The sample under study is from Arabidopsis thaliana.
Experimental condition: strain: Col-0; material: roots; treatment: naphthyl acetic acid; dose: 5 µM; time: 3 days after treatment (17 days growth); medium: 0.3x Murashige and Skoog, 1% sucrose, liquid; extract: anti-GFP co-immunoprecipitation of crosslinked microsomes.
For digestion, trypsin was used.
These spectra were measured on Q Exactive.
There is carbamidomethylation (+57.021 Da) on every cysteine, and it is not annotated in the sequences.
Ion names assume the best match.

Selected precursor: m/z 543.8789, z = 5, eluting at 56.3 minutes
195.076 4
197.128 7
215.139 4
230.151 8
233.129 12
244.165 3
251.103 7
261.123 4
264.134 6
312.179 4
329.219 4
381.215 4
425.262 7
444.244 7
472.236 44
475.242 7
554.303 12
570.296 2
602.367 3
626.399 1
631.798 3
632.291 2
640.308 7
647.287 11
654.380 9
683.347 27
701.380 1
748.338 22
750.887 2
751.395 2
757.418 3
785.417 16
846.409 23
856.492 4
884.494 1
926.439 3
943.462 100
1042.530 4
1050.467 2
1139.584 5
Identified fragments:
| m/z | ion |
|---|---|
| 197.128 | int(PV) |
| 230.151 | b2+ |
| 233.129 | int(PY-CO) |
| 251.103 | int(YS) |
| 261.123 | int(PY) |
| 312.179 | y2+ |
| 329.219 | b3+ |
| 381.215 | int(PSPV) |
| 425.262 | y3+ |
| 444.244 | b4+ |
| 472.236 | y7++ |
| 554.303 | y4+ |
| 570.296 | y9++ |
| 631.798 | b11-NH3++ |
| 632.291 | int(PYEEL) |
| 640.308 | b11++ |
| 683.347 | y5+ |
| 701.380 | b6+ |
| 846.409 | y6+ |
| 926.439 | y7-NH3+ |
| 943.462 | y7+ |
| 1042.530 | y8+ |
| 1139.584 | y9+ |
Suggested sequence: TKVDEKVDYSNLPSPVPYEELHR
Reliability: 0.99
Not ruled out: none
PTMs: none; Chemical formula: C121H187N31O40; Calculated mass: 2714.3552 Da; Matched intensity: 75%; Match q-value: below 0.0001; Measured neutral mass: 2714.358 Da; Order taken from the database: T1-K2, E5-K6, V7-N11, L12-S14, H22-R23